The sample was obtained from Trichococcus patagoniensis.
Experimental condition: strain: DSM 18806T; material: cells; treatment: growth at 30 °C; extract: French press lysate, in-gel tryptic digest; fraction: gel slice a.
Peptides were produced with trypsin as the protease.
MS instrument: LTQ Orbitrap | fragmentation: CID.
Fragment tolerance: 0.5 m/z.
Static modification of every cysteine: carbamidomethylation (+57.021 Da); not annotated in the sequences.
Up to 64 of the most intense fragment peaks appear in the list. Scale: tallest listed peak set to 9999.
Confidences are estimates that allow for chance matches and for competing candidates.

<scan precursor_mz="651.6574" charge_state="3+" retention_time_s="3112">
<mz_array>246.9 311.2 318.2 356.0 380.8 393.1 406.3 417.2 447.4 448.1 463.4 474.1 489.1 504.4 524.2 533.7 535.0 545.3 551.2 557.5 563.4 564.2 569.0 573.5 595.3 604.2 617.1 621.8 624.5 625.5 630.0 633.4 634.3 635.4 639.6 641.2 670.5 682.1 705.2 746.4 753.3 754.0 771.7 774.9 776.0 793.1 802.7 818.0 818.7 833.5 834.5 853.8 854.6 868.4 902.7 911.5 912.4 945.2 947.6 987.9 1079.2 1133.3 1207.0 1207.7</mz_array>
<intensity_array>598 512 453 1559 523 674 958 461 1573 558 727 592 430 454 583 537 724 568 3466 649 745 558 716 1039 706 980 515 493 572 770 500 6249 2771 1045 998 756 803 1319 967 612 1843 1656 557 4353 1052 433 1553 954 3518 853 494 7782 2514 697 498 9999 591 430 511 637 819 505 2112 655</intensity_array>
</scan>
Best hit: MDASWNFINKIWNASR 99%
Calculated monoisotopic mass: 1951.9363 Da; Explained intensity: 56%; Cleavages seen: 11 of 15; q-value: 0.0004; Species: Trichococcus patagoniensis; Measured neutral mass: 1951.950 Da
Identified fragments:
318.2	b3
447.4	y4
551.2	y9 2+
604.2	b10 2+
633.4	y5
634.3	y5 iso1
682.1	y11 2+
705.2	b6
746.4	y6
754.0	b12 2+
774.9	y12 2+
818.7	y13 2+
853.8	y14 2+
911.5	y15 2+
1079.2	b9
1207.7	b10